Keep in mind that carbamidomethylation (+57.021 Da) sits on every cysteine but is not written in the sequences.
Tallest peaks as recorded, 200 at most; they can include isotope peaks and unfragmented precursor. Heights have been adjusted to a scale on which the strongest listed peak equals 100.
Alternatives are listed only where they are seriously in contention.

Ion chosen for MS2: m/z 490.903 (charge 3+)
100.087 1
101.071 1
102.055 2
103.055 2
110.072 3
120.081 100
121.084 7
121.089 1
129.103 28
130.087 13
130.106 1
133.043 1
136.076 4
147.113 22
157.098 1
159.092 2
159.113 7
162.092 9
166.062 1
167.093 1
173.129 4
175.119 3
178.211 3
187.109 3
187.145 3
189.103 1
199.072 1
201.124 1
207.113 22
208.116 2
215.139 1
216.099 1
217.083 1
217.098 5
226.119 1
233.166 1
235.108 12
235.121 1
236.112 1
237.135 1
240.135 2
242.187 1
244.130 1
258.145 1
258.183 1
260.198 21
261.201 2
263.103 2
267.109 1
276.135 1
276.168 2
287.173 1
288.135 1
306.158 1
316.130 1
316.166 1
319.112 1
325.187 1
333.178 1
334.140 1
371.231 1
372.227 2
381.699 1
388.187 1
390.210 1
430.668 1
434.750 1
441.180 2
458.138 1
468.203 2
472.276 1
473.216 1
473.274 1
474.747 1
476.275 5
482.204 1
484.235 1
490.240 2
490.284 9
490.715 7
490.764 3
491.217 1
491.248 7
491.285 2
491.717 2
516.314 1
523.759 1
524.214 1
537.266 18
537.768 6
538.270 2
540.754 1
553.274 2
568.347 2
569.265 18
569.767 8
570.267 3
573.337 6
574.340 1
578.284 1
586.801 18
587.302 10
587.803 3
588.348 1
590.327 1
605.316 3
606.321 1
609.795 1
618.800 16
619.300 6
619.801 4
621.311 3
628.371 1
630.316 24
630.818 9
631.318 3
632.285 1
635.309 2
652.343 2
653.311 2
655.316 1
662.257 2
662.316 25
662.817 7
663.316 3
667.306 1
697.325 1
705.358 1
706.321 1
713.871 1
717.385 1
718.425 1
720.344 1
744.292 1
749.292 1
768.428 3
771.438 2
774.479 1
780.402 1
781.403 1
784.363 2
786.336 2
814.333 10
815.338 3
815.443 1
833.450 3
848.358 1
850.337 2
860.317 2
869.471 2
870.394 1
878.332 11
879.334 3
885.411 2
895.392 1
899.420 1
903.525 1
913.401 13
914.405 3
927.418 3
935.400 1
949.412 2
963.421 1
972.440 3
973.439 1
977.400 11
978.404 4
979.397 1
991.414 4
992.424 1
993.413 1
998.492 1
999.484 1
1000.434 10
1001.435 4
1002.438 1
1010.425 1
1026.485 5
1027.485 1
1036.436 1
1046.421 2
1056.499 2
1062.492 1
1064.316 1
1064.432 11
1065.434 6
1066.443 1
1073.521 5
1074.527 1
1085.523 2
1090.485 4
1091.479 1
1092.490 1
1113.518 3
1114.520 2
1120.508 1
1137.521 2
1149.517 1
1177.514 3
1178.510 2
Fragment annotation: 147.113 y1 +K, 260.198 y2 +I, 476.275 y4 +SE, 605.316 y5 +E, 720.344 y6 +D, 540.754 y9++ +GM(+15.99)R, 1137.521 y10 +G, 569.265 y10++, 618.800 y11++ +V, 662.316 y12++ +S, 235.108 b2 +FS, 129.103 y1-H2O, 130.087 y1-NH3, 242.187 y2-H2O, 371.231 y3-H2O, 1062.492 y9-H2O, 1073.521 y10-CH4SO, 537.266 y10-CH4SO++, 586.801 y11-CH4SO++, 609.795 y11-H2O++, 630.316 y12-CH4SO++, 653.311 y12-H2O++, 217.098 b2-H2O, 316.166 b3-H2O, 207.113 a2, 157.098 int. VG, 159.113 int. SV-CO, 187.109 int. SV, 199.072 int. ES-H2O, 217.083 int. ES, 226.119 int. SVG-H2O, 244.130 int. SVG, 102.055 Imm-E, 120.081 Imm-F, 121.084 Imm-F isotope, 130.106 y1-H2O isotope, 208.116 a2 isotope, 236.112 b2 isotope, 261.201 y2 isotope, 537.768 y10-CH4SO++ isotope, 538.270 y10-CH4SO++ 2nd isotope, 569.767 y10++ isotope, 570.267 y10++ 2nd isotope, 587.302 y11-CH4SO++ isotope, 587.803 y11-CH4SO++ 2nd isotope, 606.321 y5 isotope, 619.300 y11++ isotope, 619.801 y11++ 2nd isotope, 630.818 y12-CH4SO++ isotope, 631.318 y12-CH4SO++ 2nd isotope, 662.817 y12++ isotope, 663.316 y12++ 2nd isotope, 1074.527 y10-CH4SO isotope
Candidates:
1) FSVGGM(+15.99)RDESEIK (99%)
Elemental formula: C61H99N17O23S
Theoretical neutral mass: 1469.6820 Da
Bonds covered: 9 of 12
Residues whose order the peaks leave open: G5-R7, S10-E11

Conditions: The sample was taken from Borreliella burgdorferi. Recorded for this sample: run type: fraction series; strain: B31-5A4; extract: total proteome, high pH reversed-phase fractionation; fraction: fraction 10.